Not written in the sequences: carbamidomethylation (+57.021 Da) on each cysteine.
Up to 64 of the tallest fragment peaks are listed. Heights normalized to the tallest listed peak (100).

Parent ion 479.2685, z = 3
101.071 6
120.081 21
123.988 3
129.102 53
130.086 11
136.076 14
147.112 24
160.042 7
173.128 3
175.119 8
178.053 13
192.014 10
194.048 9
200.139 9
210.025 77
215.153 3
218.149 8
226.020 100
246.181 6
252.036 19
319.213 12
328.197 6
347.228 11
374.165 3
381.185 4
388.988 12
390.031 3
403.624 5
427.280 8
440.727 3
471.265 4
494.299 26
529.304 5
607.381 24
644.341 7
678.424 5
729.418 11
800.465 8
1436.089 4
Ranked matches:
1. KAQTTNNAIFTVK, almost certain, 99%
Chemical formula: C63H106N18O20
Explained intensity: 37%
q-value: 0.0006
Source protein: Uncharacterized protein (SAMN05444388_101214, A0A1M5G1Z9)
Residues: 153-165
Organism: Flavobacterium johnsoniae
Stretches of unproven order: K1-A2, T4-N6
Labelled peaks:
129.102 → y1-18
494.299 → y4
607.381 → y5
147.112 → y1
120.081 → immonium F
130.086 → y1-17
347.228 → y3
200.139 → b2
644.341 → b6
246.181 → y2
328.197 → b3
101.071 → immonium Q
678.424 → y6

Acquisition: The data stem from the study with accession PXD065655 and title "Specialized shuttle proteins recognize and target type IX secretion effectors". Source organism: Flavobacterium johnsoniae. Sample details: strain: CJ1827 (streptomycin-resistant derivative of ATCC 17061); material: cell lysate; medium: Casitone Yeast Extract (CYE); extract: anti-GFP co-immunoprecipitation after DSSO cross-linking. Digestion of the proteins employed trypsin. Acquired on Q Exactive Plus. Note that fragments of known charge are reported as if singly charged.